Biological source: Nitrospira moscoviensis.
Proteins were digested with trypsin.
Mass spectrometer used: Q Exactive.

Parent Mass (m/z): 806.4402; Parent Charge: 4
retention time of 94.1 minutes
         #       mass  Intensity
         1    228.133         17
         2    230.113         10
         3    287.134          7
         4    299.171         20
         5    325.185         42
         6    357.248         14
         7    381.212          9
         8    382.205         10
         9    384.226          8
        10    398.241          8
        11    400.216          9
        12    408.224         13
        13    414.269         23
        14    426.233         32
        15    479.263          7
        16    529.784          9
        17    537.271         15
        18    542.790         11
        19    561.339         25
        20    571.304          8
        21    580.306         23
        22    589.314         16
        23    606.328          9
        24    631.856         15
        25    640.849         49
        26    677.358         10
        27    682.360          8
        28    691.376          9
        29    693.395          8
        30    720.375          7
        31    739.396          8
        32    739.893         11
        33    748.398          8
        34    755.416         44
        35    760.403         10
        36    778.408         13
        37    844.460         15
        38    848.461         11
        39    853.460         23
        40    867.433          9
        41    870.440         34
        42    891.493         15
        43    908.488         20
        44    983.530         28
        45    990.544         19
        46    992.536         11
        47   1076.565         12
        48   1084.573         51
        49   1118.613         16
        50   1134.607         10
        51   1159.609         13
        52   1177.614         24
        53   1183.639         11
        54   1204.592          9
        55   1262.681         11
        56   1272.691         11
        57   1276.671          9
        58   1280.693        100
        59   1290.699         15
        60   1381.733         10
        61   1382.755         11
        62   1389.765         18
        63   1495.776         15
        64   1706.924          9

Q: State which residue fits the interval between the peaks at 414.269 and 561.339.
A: The match is phenylalanine (F): gap 147.070, residue mass 147.068.

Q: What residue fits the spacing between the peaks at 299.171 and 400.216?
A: Gap: 101.045 | Match: threonine (T) | Residue mass: 101.048

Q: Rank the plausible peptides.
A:
1. LGQTPTLHLDTLVQPLNTPVTLDGHFGPLK: 99%

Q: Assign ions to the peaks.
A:
int VQ	228.133
int QT	230.113
int GQT	287.134
b3	299.171
int VQP	325.185
y3	357.248
b4-H2O	382.205
b4	400.216
y4	414.269
int PLNT	426.233
b5-H2O	479.263
b10-H2O^2	529.784
y10^2	542.790
y5	561.339
b6-H2O	580.306
b11^2	589.314
y12^2	640.849
int PTLHLD	677.358
y13-H2O^2	682.360
y13^2	691.376
b7-H2O	693.395
y14-H2O^2	739.396
y14-NH3^2	739.893
y14^2	748.398
y7	755.416
y16-H2O^2	844.460
b8	848.461
y16^2	853.460
y8	870.440
y17-H2O^2	908.488
y9	983.530
b10	1076.565
y10	1084.573
b11-H2O	1159.609
b11	1177.614
y11	1183.639
y12-H2O	1262.681
b12-H2O	1272.691
y12	1280.693
b12	1290.699
y13	1381.733
b13	1389.765
y14	1495.776

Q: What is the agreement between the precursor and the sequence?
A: m/z (calc) = 806.4435; error = -4.1 ppm.

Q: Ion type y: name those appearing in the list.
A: y3, y4, y5, y7, y8, y9, y10, y11, y12, y13, y14 and y16.